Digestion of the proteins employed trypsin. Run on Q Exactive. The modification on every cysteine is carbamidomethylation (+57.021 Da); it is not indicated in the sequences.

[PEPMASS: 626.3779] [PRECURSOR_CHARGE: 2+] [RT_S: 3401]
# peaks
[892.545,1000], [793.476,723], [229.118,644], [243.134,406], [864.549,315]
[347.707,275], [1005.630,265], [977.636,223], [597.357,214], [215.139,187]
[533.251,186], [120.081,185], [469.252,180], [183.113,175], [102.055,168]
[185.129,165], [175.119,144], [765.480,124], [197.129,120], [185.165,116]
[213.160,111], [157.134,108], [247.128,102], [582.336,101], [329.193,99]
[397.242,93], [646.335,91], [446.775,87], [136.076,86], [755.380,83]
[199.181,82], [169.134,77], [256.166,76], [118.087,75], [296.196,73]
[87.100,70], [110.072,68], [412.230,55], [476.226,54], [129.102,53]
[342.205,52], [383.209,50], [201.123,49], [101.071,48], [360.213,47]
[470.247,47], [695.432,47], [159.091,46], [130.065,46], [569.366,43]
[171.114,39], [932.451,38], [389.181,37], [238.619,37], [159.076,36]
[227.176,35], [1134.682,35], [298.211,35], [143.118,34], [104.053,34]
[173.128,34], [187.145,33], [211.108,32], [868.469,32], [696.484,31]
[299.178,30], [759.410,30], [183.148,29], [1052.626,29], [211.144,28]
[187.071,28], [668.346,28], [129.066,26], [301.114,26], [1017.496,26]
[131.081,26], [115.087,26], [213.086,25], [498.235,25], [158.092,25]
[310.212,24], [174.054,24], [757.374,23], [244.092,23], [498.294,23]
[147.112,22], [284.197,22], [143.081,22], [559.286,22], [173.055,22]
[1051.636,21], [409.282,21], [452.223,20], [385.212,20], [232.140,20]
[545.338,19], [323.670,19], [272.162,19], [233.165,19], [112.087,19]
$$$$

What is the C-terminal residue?
Valine (V).

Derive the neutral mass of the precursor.
Neutral mass = 2 × (m/z − 1.00728) = 1250.741 Da.

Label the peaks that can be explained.
118.09 is y1, 247.13 is y2, 360.21 is y3, 498.29 is b4, 597.36 is b5, 299.18 is b5²⁺, 347.71 is b6²⁺, 793.48 is b7, 397.24 is b7²⁺, 892.55 is b8, 446.78 is b8²⁺, 1005.63 is b9, 1134.68 is b10, 229.12 is y2-H2O, 342.21 is y3-H2O, 765.48 is a7, 864.55 is a8, 977.64 is a9, 296.20 is int VPV, 310.21 is int IVP, 409.28 is int IVPV, 102.06 is imm. E, 104.05 is imm. M, 112.09 is imm. R-NH3

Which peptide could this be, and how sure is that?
{"RPMIVPVVLEV": 0.99}

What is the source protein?
Ribonuclease J (rnj, Q0RDU7), residues 551 to 561.

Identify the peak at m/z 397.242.
At m/z 397.242 the ion is b7²⁺, which denotes the first 7 residues (RPMIVPV), charge 2+.